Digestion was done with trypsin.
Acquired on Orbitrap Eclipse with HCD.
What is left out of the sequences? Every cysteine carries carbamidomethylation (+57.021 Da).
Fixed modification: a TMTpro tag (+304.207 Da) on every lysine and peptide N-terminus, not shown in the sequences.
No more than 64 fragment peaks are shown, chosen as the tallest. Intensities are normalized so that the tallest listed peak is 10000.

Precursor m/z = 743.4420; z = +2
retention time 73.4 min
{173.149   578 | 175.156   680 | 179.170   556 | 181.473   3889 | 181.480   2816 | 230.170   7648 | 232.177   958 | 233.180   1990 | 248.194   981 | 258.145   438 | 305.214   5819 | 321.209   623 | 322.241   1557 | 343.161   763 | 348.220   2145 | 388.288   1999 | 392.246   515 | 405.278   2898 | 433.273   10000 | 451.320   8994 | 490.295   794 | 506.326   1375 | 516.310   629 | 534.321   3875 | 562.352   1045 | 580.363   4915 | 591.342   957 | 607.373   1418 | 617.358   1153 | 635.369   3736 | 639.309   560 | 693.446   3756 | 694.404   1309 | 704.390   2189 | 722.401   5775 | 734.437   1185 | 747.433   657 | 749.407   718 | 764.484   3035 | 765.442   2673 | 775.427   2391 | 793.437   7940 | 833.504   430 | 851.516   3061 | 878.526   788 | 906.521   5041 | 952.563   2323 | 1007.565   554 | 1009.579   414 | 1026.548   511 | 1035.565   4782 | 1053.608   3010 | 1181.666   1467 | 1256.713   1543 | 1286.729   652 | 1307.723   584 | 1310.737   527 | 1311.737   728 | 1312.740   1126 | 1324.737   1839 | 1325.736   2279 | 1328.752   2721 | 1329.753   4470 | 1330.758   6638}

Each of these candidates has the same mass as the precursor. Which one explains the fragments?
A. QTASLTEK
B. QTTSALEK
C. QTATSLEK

Candidate B, QTTSALEK. b and y ions matched: 8 for A, 14 for B and 10 for C.

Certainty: 99%
Annotated peaks: y1 (451.320), y2 (580.363), y3 (693.446), y4 (764.484), y5 (851.516), y6 (952.563), y7 (1053.608), b1 (433.273), b2 (534.321), b3 (635.369), b4 (722.401), b5 (793.437), b6 (906.521), b7 (1035.565), y2-H2O (562.352), y5-H2O (833.504), b2-H2O (516.310), b3-H2O (617.358), b4-H2O (704.390), b5-H2O (775.427), a1 (405.278), a2 (506.326), a3 (607.373), a4 (694.404), a5 (765.442), a6 (878.526), a7 (1007.565), precursor-H2O++ (734.437), cleaved tag (305.214)